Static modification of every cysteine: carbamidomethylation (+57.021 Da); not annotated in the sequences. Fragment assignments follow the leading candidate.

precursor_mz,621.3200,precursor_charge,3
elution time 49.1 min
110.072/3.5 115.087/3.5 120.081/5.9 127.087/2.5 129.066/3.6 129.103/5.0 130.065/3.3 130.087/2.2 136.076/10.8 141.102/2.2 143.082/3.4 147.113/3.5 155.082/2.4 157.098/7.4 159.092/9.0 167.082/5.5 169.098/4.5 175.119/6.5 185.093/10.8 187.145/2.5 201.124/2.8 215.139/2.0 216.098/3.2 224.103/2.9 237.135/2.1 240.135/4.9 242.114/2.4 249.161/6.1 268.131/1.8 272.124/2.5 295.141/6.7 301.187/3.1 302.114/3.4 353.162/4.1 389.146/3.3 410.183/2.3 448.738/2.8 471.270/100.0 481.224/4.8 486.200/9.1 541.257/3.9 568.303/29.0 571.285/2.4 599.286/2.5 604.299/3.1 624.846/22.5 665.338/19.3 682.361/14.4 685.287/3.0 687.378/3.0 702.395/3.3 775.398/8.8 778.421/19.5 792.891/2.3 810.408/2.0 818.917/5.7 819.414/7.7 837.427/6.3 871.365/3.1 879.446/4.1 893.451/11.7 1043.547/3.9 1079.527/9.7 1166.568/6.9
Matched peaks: 115.087 int. AA-28; 127.087 int. GP-28; 129.066 b2; 141.102 int. PA-28; 143.082 int. AA; 155.082 int. GP; 157.098 int. PS-28; 159.092 Imm-W; 167.082 int. PS-18; 169.098 int. PA; 175.119 y1; 185.093 int. PS; 224.103 int. GPS-18; 240.135 int. PAA; 242.114 int. GPS; 295.141 b4-18; 302.114 int. WD; 389.146 int. SWD; 448.738 y9(2+); 471.270 y5; 481.224 b5-18; 486.200 int. PSWD; 568.303 y12(2+); 599.286 int. PSWDL; 624.846 y13(2+); 682.361 y14(2+); 775.398 y15(2+); 810.408 y16-17(2+); 818.917 y16(2+); 819.414 y16(2+) iso1; 879.446 y9-17
Suggested sequence: AGPSWDLPAAPGRDPAAGR
Match probability: 99%
Elemental formula: C81H124N26O25 | Mass error: +8.1 ppm | Matched intensity: 64% | Backbone bonds with an ion: 9 of 18 | Source protein: Prosaposin receptor GPR37 (GPR37, O15354) | Neutral mass: 1860.938 Da | Order taken from the database: A1-G2, P8-A10, P11-D14, P15-G18

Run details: The material is from Homo sapiens. How were the ions fragmented? By HCD.